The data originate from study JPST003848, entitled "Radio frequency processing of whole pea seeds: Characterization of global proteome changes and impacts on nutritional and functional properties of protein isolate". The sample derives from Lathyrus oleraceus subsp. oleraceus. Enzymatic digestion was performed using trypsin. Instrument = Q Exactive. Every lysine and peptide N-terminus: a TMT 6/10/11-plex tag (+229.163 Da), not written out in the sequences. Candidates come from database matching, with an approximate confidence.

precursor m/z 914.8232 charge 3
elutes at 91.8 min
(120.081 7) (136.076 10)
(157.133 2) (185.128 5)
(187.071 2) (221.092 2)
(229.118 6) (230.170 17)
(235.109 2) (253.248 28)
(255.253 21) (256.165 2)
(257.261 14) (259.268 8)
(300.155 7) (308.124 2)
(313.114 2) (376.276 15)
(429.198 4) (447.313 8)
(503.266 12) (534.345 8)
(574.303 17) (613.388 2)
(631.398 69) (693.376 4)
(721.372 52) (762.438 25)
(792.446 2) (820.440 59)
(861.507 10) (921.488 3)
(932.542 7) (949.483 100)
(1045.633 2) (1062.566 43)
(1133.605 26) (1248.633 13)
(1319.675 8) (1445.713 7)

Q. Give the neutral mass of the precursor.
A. 2741.448 Da, from (m/z − 1.00728) × 3.

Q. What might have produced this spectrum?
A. ASDAFVELADASGYALAVMPSAK
Confidence in the match: 0.99

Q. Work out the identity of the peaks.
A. y1 +K 376.276; y2 +A 447.313; y3 +S 534.345; y4 +P 631.398; y5 +M 762.438; y6 +V 861.507; y7 +A 932.542; y8 +L 1045.633; b3 +ASD 503.266; b4 +A 574.303; b5 +F 721.372; b6 +V 820.440; b7 +E 949.483; b8 +L 1062.566; b9 +A 1133.605; b10 +D 1248.633; b11 +A 1319.675; y4-H2O 613.388; b13-H2O 1445.713; a5 693.376; a6 792.446; a7 921.488; int LA-CO 157.133; int LA 185.128; int DA 187.071; int GY 221.092; int VE 229.118; int YA 235.109; int ALA 256.165; int LAD 300.155; int SGY 308.124; int ELAD 429.198; imm(F) 120.081; imm(Y) 136.076; cleaved tag 230.170

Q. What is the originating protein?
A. Pyruvate decarboxylase 2 (PDC2, P51851, Pisum sativum), residues 67 to 89; it is shared, with other genes numbering 2.

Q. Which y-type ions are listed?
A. y1, y2, y3, y4, y5, y6, y7 and y8.